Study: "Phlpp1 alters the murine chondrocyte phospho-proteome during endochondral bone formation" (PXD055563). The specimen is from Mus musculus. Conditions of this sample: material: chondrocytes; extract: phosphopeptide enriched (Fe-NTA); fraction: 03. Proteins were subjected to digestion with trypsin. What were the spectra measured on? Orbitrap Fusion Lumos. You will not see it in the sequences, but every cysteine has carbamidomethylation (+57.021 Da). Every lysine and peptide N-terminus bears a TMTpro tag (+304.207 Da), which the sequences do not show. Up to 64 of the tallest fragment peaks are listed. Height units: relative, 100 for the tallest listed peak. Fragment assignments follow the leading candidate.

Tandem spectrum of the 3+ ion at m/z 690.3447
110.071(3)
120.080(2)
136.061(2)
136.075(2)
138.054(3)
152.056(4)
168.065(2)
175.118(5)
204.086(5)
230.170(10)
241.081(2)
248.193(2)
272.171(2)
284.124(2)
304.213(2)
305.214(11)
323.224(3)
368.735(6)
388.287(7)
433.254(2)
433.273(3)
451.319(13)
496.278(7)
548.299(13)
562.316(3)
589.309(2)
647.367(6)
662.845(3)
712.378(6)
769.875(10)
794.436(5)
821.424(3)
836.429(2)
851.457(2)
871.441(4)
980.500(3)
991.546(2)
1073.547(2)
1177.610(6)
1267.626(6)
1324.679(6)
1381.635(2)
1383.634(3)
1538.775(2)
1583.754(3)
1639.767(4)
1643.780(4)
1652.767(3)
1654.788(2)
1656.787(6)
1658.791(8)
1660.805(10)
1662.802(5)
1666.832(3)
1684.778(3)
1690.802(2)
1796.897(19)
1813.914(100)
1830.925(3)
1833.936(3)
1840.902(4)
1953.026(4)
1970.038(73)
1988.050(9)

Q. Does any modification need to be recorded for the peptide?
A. Yes, phosphorylation on S8.

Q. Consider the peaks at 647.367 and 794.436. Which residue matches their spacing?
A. Observed difference: 147.069. Matching residue: phenylalanine (F). Residue mass: 147.068.

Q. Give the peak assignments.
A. 120.080 imm(F); 304.213 y2(2+); 305.214 whole tag; 368.735 y3(2+); 433.254 y4(2+); 433.273 b1; 451.319 y1; 496.278 y6-98(2+); 548.299 b2; 589.309 y8-98(2+); 647.367 b3; 662.845 y9-98(2+); 712.378 y10-98(2+); 794.436 b4; 851.457 b5; 980.500 b6; 991.546 y6-98; 1177.610 y8-98; 1324.679 y9-98; 1538.775 y11-98

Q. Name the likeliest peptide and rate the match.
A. QDVFGEGS[Phospho]EERK, 0.99

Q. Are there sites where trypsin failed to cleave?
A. 1, located after R11.

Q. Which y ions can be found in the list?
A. y1, y2, y3 and y4.

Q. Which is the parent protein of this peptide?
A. Solute carrier family 38 member 10 (Slc38a10, Q5I012), residues 880 to 891.